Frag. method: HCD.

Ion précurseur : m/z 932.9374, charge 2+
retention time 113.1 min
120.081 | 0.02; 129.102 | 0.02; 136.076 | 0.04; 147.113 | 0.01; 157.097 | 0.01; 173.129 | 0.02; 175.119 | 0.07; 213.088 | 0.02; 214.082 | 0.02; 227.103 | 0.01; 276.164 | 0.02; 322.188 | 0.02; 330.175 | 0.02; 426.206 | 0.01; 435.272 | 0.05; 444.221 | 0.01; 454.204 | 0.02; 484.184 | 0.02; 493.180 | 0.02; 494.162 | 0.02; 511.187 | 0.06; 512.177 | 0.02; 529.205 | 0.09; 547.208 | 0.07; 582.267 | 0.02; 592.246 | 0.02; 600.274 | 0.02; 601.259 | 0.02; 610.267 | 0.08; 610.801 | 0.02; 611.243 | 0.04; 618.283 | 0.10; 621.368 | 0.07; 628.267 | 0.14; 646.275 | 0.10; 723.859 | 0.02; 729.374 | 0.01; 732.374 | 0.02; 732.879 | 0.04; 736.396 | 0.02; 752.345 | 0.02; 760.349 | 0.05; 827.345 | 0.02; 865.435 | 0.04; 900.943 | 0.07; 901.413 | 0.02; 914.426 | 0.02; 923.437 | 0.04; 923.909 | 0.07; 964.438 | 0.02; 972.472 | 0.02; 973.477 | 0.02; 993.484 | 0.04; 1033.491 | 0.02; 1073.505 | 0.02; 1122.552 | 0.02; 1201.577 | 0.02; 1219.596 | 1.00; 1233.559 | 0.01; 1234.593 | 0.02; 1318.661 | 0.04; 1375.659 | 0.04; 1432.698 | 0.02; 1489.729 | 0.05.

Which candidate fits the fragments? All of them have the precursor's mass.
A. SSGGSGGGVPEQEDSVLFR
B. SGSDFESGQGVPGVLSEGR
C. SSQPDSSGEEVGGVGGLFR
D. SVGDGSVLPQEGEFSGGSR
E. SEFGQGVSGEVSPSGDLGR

Answer: A (SSGGSGGGVPEQEDSVLFR). Matching the b and y ions to the spectrum gives 15 for A, 1 for B, 3 for C, 1 for D and 2 for E.

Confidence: confident
Peak annotations:
* 175.119 = y1
* 322.188 = y2
* 435.272 = y3
* 621.368 = y5
* 736.396 = y6
* 865.435 = y7
* 993.484 = y8
* 1122.552 = y9
* 1219.596 = y10
* 1318.661 = y11
* 1375.659 = y12
* 1432.698 = y13
* 1489.729 = y14
* 547.208 = b8
* 646.275 = b9
* 1201.577 = y10-H2O
* 214.082 = b3-H2O
* 529.205 = b8-H2O
* 628.267 = b9-H2O
* 618.283 = a9
* 129.102 = int GV-CO
* 157.097 = int GV
* 227.103 = int PE
* 120.081 = F immonium